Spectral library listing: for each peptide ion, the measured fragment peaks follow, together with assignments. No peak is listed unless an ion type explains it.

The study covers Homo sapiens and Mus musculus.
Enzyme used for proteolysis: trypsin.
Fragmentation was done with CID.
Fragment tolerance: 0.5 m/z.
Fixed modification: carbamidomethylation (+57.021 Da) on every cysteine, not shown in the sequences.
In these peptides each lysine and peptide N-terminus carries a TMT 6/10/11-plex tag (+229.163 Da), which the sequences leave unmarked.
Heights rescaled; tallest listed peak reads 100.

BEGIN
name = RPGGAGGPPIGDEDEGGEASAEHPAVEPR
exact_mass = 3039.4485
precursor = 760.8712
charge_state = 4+
#Product m/z | I | ion
272.06 | 17 | y2
440.11 | 7 | b8^2
545.31 | 14 | b10^2
582.07 | 8 | y11^2
631.29 | 20 | b12^2
668.29 | 45 | y6 or b5
753.49 | 23 | b14^2
782.31 | 7 | b7
791.94 | 30 | y24^3 or b23^3
805.37 | 7 | y7
818.09 | 25 | b15^2
874.98 | 16 | b17^2
923.92 | 100 | b27^3
1009.63 | 8 | b20-18^2
1118.93 | 48 | b22^2
1187.19 | 19 | y24^2 or b23^2
END
Estimated probability: 99%

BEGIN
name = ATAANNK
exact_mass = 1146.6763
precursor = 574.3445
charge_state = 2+
#Product m/z | I | ion
301.15 | 9 | b1
376.22 | 6 | y1
402.10 | 9 | b2
473.08 | 20 | b3
490.28 | 7 | y2
544.13 | 11 | b4
565.43 | 100 | prec-18^2
604.17 | 11 | y3
675.24 | 11 | y4
746.24 | 12 | y5
847.39 | 18 | y6
END
Estimated probability: 99%

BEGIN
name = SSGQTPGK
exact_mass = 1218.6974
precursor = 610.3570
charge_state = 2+
#Product m/z | I | ion
317.19 | 7 | b1
376.17 | 22 | y1 or a2
461.27 | 7 | b3
530.27 | 57 | y3
531.38 | 13 | y3 M+1
601.66 | 100 | prec-18^2
631.30 | 15 | y4
662.32 | 9 | a5
690.39 | 36 | b5
903.51 | 14 | y7
END
Estimated probability: 99%